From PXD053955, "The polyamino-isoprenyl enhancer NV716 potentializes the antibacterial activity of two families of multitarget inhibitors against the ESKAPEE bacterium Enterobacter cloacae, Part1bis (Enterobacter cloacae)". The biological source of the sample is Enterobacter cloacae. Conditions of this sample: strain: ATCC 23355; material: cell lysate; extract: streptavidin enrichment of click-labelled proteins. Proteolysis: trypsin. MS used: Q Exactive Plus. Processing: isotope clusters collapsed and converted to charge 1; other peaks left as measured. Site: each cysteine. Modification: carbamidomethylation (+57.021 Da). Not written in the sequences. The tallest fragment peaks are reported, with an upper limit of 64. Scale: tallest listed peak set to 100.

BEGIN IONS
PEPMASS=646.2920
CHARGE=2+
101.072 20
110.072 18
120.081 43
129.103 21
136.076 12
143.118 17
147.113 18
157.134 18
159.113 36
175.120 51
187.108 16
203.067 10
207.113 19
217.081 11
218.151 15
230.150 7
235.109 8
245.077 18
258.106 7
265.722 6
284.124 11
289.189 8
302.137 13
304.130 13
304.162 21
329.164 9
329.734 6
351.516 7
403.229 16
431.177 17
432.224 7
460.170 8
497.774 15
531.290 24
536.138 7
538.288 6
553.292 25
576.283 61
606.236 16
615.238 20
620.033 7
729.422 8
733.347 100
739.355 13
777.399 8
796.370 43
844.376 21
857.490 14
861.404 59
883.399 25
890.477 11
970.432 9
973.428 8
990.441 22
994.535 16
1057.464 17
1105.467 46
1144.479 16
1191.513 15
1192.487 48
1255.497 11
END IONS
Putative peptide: VSDEQSDQVER
Match confidence: 99%
Elemental formula: C50H82N16O24 | Precursor mass error: +0.5 ppm | Matched intensity: 49% | Observed mass: 1290.569 Da | Residues the ladder does not order: S6-D7
Interpreted peaks: y_6 = 733.35, y_7 = 861.40, y_1 = 175.12, y_10 = 1192.49, y_9 = 1105.47, a_2 = 159.11, y_4 = 531.29, y_8 = 990.44, y_2 = 304.16, y_7-NH3 = 844.38, Q immonium = 101.07, int(DE) = 245.08, b_4 = 431.18, b_2 = 187.11, y_3 = 403.23, b_3 = 302.14, int(DE-CO) = 217.08, b_3-H2O = 284.12, int(SD) = 203.07, int(SDEQ) = 460.17, y_8-NH3 = 973.43, int(EQ) = 258.11